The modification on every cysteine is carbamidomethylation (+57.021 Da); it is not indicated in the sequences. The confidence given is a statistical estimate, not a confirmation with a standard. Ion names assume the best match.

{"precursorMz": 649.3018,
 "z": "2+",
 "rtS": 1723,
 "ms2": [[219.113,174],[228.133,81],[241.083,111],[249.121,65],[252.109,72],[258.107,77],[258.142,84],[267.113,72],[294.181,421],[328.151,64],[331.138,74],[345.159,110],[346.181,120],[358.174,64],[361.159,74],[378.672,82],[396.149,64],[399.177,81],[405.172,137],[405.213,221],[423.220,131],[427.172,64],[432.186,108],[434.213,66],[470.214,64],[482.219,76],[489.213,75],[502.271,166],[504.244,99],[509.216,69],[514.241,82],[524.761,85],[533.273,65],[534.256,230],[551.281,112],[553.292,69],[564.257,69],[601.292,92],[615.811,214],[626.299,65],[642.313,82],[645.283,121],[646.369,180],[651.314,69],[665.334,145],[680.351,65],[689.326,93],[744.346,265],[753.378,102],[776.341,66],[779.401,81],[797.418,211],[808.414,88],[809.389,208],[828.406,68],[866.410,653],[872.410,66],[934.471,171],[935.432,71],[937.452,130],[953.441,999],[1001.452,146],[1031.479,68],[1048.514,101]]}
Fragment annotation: 331.138 GWS internal, 345.159 b3, 346.181 y3, 432.186 b4, 489.213 b5, 502.271 y5, 665.334 y6, 809.389 y8, 866.410 y9, 935.432 y10-H2O, 953.441 y10
Best candidate: TGWSGGSYGVGNR - 0.99
Monoisotopic mass: 1296.5847 Da; Precursor mass error: +3.3 ppm; Matched intensity: 32%; Bond coverage: 6 of 12; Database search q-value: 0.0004

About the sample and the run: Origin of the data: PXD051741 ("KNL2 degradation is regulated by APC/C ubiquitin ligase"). Sampled organism(s): Arabidopsis thaliana. Conditions of this sample: extract: IgG bead affinity purification, in-gel tryptic digest. Proteins were cut into peptides with trypsin. Acquisition instrument: maXis.